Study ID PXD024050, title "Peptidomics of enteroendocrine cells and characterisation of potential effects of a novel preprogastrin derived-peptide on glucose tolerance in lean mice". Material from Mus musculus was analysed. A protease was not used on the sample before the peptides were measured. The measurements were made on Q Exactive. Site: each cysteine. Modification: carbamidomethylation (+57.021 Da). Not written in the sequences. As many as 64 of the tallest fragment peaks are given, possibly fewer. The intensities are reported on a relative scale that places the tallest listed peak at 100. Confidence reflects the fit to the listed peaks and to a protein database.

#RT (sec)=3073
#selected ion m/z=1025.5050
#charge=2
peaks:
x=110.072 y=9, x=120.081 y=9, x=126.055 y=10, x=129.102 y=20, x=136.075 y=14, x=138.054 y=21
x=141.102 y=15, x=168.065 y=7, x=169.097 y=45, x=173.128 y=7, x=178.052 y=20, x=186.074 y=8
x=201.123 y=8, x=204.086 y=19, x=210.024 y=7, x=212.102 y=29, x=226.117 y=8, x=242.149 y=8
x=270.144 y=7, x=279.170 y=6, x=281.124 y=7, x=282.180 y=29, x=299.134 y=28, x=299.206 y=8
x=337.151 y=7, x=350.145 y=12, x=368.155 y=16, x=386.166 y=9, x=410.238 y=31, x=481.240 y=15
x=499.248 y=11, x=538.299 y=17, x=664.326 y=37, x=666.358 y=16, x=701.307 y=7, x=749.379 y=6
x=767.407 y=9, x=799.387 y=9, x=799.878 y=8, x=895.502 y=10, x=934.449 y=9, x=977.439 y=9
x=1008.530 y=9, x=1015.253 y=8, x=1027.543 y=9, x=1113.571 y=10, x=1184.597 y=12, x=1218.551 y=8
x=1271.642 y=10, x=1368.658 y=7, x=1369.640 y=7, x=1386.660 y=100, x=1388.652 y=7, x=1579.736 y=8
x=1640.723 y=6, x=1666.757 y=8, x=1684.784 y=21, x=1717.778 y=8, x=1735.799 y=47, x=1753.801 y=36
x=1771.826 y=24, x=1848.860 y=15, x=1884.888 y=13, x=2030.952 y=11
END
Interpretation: PALQGAQTKMSASDPNSSIF
Certainty: 90%
Other contenders: none found
Molecular formula: C87H140N24O31S | Matched intensity: 63% | Backbone bonds with an ion: 15 of 19 | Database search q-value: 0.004 | Protein: Tryptophan--tRNA ligase, cytoplasmic (Wars1, P32921) | Neutral mass: 2048.995 Da
Peak labels:
- Imm-F, 120.08
- a2, 141.10
- b2, 169.10
- int(SI-CO), 173.13
- int(SI), 201.12
- int(PN), 212.10
- int(LQ), 242.15
- y2, 279.17
- int(PNS-H2O), 281.12
- b3, 282.18
- int(PNS), 299.13
- int(PNSS), 386.17
- b4, 410.24
- int(PNSSI), 499.25
- b6, 538.30
- y6, 664.33
- b7, 666.36
- b8, 767.41
- b16++, 799.39
- b9, 895.50
- b19-NH3++, 934.45
- b10-H2O, 1008.53
- b11, 1113.57
- b12, 1184.60
- b13, 1271.64
- b14-H2O, 1368.66
- b14-NH3, 1369.64
- b14, 1386.66
- b16-H2O, 1579.74
- b17-H2O, 1666.76
- b17, 1684.78
- b18-H2O, 1753.80
- b18, 1771.83
- b19, 1884.89